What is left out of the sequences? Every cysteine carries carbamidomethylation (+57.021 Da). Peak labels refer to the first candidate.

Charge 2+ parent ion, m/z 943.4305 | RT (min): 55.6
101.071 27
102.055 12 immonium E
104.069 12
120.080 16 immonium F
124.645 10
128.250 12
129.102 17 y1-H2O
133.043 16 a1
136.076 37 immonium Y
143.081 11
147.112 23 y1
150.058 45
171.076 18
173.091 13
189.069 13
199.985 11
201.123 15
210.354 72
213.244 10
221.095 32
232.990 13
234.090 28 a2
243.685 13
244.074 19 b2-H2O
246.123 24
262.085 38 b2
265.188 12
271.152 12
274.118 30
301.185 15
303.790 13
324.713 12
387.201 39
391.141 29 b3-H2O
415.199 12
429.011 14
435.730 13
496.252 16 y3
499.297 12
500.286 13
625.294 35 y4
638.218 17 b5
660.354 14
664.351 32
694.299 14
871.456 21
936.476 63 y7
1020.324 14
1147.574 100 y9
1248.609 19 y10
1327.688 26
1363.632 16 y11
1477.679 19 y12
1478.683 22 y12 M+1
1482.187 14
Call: CTFNDTPNPTIEWYK
Match confidence: probable
Modifications: only the fixed ones
Molecular formula: C85H120N20O27S
Theoretical neutral mass: 1884.8352 Da
Precursor error: +5.9 ppm
Matched intensity: 44%
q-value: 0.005
Protein: Titin-like isoform X3 (LOC116288075, A0A6P8HDK5)
Measured neutral mass: 1884.846 Da

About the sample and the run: The sample is from Actinia fragacea. Experimental condition: extract: SDT buffer protein extract, trypsin digest. Cleavage enzyme: trypsin. The instrument in this experiment was Q Exactive HF; ions were fragmented by HCD.